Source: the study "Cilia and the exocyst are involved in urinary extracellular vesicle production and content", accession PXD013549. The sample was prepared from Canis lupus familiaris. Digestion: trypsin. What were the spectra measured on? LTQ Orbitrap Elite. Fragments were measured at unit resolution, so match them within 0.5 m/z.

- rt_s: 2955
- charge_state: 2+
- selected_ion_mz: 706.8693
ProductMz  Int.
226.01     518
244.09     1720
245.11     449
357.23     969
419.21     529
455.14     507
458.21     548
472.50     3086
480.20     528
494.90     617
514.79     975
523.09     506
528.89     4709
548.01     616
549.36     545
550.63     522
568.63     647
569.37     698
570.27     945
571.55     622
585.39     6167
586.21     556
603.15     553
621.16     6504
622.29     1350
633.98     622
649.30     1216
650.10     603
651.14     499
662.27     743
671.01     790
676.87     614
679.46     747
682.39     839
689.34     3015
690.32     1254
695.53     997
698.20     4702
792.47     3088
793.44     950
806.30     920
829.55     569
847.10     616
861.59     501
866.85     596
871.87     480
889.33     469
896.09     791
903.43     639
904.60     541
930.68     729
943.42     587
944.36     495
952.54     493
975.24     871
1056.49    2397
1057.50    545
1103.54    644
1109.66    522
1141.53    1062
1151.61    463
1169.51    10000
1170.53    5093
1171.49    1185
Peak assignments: 1169.51: b10, 621.16: b5, 585.39: b10^2, 1170.53: b10 M+1, 528.89: b9^2, 698.20: p-H2O^2, 792.47: y7, 472.50: b8^2, 1056.49: b9, 244.09: y2, 622.29: b5 M+1, 1141.53: a10, 357.23: y3, 793.44: y7 M+1, 806.30: b7, 943.42: b8, 603.15: b5-H2O, 1057.50: b9 M+1, 419.21: b3, 1109.66: y10, 1151.61: b10-H2O
Assignment: FRDSDGQHLLPK
Estimated confidence: almost certain, 99%
Other possibilities: none
Modifications: none
Molecular formula: C62H97N19O19
Calculated mass: 1411.7208 Da
Mass error: +2.3 ppm
Source protein: 6-phosphogluconate dehydrogenase, decarboxylating (PGD, A0A8C0NZ22)
Location: 242-253
Measured neutral mass: 1411.724 Da
Residues whose order the peaks leave open: F1-R2, S4-D5, G6-Q7, P11-K12